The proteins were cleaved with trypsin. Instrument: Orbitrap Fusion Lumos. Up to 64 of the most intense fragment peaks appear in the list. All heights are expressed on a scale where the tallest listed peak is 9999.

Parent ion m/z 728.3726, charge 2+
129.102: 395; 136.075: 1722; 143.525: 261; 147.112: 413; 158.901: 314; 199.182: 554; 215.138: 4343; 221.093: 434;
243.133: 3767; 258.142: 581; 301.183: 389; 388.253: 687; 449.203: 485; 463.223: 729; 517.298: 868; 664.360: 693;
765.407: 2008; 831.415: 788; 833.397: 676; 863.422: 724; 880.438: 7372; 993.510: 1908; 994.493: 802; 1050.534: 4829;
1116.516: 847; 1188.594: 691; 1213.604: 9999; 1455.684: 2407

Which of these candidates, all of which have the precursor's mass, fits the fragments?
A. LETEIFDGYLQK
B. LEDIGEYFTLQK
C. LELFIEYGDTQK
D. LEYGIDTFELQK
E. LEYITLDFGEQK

Answer D: LEYGIDTFELQK.

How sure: almost certain, 99%
Explained peaks: 129.102 = y1-H2O, 136.075 = imm(Y), 147.112 = y1, 215.138 = a2, 221.093 = int(YG), 243.133 = b2, 258.142 = y2-NH3, 388.253 = y3, 449.203 = int(YGID), 463.223 = b4, 517.298 = y4, 664.360 = y5, 765.407 = y6, 863.422 = y7-NH3, 880.438 = y7, 993.510 = y8, 1050.534 = y9, 1213.604 = y10